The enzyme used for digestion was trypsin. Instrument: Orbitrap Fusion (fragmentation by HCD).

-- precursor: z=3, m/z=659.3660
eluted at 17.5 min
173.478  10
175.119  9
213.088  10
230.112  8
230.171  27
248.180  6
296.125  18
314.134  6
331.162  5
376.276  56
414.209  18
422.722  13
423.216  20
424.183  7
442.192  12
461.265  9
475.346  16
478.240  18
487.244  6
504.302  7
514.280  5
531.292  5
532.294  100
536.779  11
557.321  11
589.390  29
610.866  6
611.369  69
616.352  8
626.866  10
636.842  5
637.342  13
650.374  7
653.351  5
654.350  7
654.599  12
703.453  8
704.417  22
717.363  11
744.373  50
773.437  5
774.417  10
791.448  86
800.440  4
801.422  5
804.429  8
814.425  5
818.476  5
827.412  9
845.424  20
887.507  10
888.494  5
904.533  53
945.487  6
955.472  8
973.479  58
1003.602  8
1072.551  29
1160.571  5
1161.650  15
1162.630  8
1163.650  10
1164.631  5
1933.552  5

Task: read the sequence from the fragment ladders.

Since the precursor at m/z 659.3660 has charge 3+, its neutral mass is 1975.076 Da.

The y ladder begins at 19.018 (water plus a proton) and is read from the C-terminus:
y1 376.276: +357.258 = K(+229.16)
y2 475.346: +99.070 = V
y3 589.390: +114.044 = N
y4 704.417: +115.027 = D
y5 791.448: +87.031 = S
y6 904.533: +113.085 = L/I
y7 1003.602: +99.069 = V
MH+ - last y ion: 972.48 = a gap of unknown composition

The b ions, taken from the N-terminus, build up from a proton (1.007):
b 532.294: +531.287 = a gap of unknown composition
b 744.373: +212.079 = maybe D + P; order not shown
b 845.424: +101.051 = T
b 973.479: +128.055 = Q
b 1072.551: +99.072 = V

That gives {531.287}{212.079}TQVLSDNVK[+229.1629]; these steps do not settle the rest. L stands for leucine or isoleucine, which have the same mass.

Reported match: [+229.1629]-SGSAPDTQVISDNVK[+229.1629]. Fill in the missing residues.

[+229.1629]-SGSA accounts for the 531.287 gap (calc. 531.286).
PD accounts for the 212.079 gap (calc. 212.080).
Its calculated mass is 1975.063 Da, and the precursor gives 1975.076.

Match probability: 0.90
Fragment ions: 213.088 int. PD, 230.112 int. TQ, 230.171 intact tag, 296.125 int. PDT-H2O, 314.134 int. PDT, 376.276 y1, 442.192 int. PDTQ, 475.346 y2, 504.302 a4, 514.280 b4-H2O, 532.294 b4, 589.390 y3, 654.350 int. PDTQVI, 704.417 y4, 744.373 b6, 773.437 y5-H2O, 774.417 y5-NH3, 791.448 y5, 827.412 b7-H2O, 845.424 b7, 887.507 y6-NH3, 904.533 y6, 945.487 a8, 955.472 b8-H2O, 973.479 b8, 1003.602 y7, 1072.551 b9